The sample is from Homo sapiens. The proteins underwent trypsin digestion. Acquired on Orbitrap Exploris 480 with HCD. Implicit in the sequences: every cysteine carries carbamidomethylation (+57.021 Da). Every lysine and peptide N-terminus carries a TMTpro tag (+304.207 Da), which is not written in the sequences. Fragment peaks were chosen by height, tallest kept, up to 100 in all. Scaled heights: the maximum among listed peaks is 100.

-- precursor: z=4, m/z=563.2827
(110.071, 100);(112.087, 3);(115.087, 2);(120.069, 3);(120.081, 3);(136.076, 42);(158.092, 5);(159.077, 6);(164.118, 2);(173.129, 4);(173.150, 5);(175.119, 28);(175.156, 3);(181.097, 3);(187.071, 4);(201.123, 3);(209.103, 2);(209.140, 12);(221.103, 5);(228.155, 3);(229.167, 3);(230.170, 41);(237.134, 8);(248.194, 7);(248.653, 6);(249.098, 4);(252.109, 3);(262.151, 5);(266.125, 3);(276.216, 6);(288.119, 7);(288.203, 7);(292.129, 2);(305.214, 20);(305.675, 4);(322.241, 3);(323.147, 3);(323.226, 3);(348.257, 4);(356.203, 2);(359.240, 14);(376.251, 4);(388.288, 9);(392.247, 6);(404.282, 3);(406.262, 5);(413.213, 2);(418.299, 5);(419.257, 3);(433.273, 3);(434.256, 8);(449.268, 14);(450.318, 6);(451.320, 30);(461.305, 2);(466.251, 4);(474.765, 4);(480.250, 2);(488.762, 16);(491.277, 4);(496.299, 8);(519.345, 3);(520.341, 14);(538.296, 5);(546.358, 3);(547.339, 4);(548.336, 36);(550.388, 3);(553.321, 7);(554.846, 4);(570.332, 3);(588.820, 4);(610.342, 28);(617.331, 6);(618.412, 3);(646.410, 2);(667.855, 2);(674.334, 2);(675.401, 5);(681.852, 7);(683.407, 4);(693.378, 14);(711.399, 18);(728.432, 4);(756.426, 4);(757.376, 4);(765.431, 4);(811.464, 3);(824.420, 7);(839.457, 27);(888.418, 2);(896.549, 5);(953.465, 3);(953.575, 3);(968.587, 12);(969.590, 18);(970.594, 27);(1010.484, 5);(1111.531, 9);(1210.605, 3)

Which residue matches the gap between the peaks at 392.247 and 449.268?
gap=57.021; residue=glycine (G); residue mass=57.021

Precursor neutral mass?
2249.102 Da, calculated as (m/z − 1.00728) × 4.

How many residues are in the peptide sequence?
Length: 18 residues.

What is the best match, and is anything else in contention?
SGVYQHVTGEMM(+15.99)GGHAIR
Assignment confidence: 0.90
Next best: SGVYQHVTGEM(+15.99)MGGHAIR 0.05
The doubt is over which residue is modified.

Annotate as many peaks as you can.
175.119 is y1, 288.203 is y2, 359.240 is y3, 496.299 is y4, 248.653 is y4++, 553.321 is y5, 610.342 is y6, 305.675 is y6++, 757.376 is y7, 888.418 is y8, 392.247 is b1, 449.268 is b2, 548.336 is b3, 711.399 is b4, 839.457 is b5, 488.762 is b6++, 538.296 is b7++, 588.820 is b8++, 617.331 is b9++, 681.852 is b10++, 158.092 is y1-NH3, 693.378 is y7-CH4SO, 824.420 is y8-CH4SO, 953.465 is y9-CH4SO, 1010.484 is y10-CH4SO, 1111.531 is y11-CH4SO, 1210.605 is y12-CH4SO, 480.250 is b6-NH3++, 520.341 is a3, 683.407 is a4, 811.464 is a5, 159.077 is TG internal, 173.129 is VT-CO internal, 187.071 is GE internal, 201.123 is VT internal, 209.103 is HA internal, 209.140 is HV-CO internal, 237.134 is HV internal, 252.109 is GGH internal, 266.125 is QH internal, 288.119 is TGE internal, 292.129 is YQ internal, 323.147 is GGHA internal, 110.071 is Imm-H, 112.087 is Imm-R-NH3, 136.076 is Imm-Y, 305.214 is tag ion

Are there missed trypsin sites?
It has none.

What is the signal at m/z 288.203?
Identity of m/z 288.203: y2 - the last 2 residues (IR), charge 1+.